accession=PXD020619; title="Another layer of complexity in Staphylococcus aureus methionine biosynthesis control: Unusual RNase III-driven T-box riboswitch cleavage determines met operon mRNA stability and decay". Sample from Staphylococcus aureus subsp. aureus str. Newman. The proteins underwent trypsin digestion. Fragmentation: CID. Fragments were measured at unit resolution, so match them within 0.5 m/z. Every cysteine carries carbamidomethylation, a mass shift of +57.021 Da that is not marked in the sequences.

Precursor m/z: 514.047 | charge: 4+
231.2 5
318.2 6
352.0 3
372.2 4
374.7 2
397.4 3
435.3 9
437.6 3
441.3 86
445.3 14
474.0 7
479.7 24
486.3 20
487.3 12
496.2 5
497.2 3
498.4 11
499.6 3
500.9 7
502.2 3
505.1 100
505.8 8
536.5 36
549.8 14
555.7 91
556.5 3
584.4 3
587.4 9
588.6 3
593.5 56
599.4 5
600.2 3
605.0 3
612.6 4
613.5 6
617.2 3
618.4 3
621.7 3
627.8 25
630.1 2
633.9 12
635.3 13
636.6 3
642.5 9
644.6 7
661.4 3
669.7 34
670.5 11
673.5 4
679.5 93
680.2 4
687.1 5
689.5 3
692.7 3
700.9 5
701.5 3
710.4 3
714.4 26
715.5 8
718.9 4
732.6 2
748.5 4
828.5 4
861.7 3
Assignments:
555.7: y14+++
441.3: y11+++
593.5: y15+++
536.5: y9++
714.4: b6-H2O
479.7: y12+++ or y8-NH3++
486.3: b4-H2O
635.3: y5
633.9: b16+++
498.4: y4
642.5: y16+++
715.5: b6-H2O iso1
748.5: y6
718.9: y12++
397.4: y3
661.4: y11++
Best hit: QFLDLDNK(+8)PILIHTLEK(+8)
Match confidence: 0.90
Lower-ranked matches: QFLDIDNK(+8)PILIHTIEK(+8) 0.05
Share of listed intensity explained: 46% | Precursor neutral mass: 2052.159 Da | Order not fixed by the main ion series: D4-L5, N7-K8, P9-L11, L15-E16